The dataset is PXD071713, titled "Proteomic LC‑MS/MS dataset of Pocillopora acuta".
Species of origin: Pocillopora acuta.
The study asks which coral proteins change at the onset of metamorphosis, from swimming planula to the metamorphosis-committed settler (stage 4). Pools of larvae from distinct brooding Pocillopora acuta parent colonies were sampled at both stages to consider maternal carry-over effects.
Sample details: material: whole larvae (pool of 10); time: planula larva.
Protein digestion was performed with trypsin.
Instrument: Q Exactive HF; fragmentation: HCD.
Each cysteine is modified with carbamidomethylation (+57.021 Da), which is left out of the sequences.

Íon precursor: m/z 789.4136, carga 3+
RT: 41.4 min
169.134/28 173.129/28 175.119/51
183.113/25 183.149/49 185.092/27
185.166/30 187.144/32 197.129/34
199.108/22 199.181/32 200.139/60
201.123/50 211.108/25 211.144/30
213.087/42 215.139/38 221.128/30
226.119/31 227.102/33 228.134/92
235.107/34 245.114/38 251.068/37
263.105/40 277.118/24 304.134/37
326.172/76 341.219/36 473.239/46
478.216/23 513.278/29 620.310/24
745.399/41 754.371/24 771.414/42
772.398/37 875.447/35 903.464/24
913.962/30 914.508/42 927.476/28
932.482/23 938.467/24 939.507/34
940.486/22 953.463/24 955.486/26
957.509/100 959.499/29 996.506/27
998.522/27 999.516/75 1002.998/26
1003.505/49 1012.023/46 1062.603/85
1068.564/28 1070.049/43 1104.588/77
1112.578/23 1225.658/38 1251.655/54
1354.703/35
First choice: VQFELFGDTGKTEPILLSEDK (confidence 0.85)
Modifications: none
Mass error: +5.8 ppm
Measured neutral mass: 2365.219 Da
Fragment matches: 200.139: a2 | 211.108: b2-NH3 | 228.134: b2 | 245.114: y2-NH3 | 478.216: y4 | 513.278: y9-H2O 2+ | 875.447: y16 2+ | 914.508: y8 | 996.506: y18 2+ | 1070.049: y19 2+